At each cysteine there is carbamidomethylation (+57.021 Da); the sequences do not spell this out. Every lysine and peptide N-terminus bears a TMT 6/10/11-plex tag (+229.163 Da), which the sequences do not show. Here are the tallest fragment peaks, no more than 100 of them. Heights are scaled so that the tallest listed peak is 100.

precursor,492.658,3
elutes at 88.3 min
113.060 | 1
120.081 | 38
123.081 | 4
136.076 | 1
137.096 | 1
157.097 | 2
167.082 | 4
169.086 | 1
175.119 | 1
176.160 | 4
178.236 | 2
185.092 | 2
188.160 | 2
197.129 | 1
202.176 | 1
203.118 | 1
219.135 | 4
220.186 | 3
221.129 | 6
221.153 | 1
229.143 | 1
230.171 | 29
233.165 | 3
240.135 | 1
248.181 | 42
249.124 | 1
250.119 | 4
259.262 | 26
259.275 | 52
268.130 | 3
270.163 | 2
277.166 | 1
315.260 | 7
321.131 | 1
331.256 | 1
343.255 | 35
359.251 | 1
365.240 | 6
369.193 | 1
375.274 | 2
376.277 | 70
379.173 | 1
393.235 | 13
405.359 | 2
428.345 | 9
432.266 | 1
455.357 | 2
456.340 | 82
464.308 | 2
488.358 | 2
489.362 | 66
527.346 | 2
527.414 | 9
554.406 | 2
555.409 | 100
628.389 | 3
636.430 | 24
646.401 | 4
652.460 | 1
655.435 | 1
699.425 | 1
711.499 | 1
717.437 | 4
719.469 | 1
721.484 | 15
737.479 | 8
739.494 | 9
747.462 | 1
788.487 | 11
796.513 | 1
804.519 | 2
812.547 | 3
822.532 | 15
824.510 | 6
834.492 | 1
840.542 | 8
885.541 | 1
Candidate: LIVPSTFLK [99%]
Mods: only the fixed ones | Chemical formula: C66[13C]8H124N12[15N]2O16 | Calculated monoisotopic mass: 1474.9529 Da | Measured neutral mass: 1474.952 Da | Stretches of unproven order: none
Fragment annotation: 555.409 [b3], 456.340 [b2], 376.277 [y1], 489.362 [y2], 120.081 [F immonium], 343.255 [b1], 230.171 [cleaved tag], 636.430 [y3], 721.484 [b5-H2O], 822.532 [b6-H2O], 527.414 [a3], 739.494 [b5], 428.345 [a2], 737.479 [y4], 840.542 [b6], 315.260 [a1], 824.510 [y5], 221.129 [int(TF-CO)], 167.082 [int(PS-H2O)], 812.547 [a6], 157.097 [int(PS-CO)], 185.092 [int(PS)], 359.251 [y1-NH3], 711.499 [a5], 197.129 [int(VP)], 249.124 [int(TF)], 652.460 [b4], 719.469 [y4-H2O]

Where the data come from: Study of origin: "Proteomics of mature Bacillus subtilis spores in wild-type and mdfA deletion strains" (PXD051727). The material is from Bacillus subtilis PY79. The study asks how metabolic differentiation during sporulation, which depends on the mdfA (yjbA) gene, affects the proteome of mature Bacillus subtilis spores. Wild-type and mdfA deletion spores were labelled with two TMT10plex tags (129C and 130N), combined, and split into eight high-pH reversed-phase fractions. Sample conditions: strain: PY79; material: mature spores; extract: high pH reversed-phase peptide fraction; fraction: 8. Peptides were produced with trypsin as the protease. For these measurements the instrument was Orbitrap Fusion.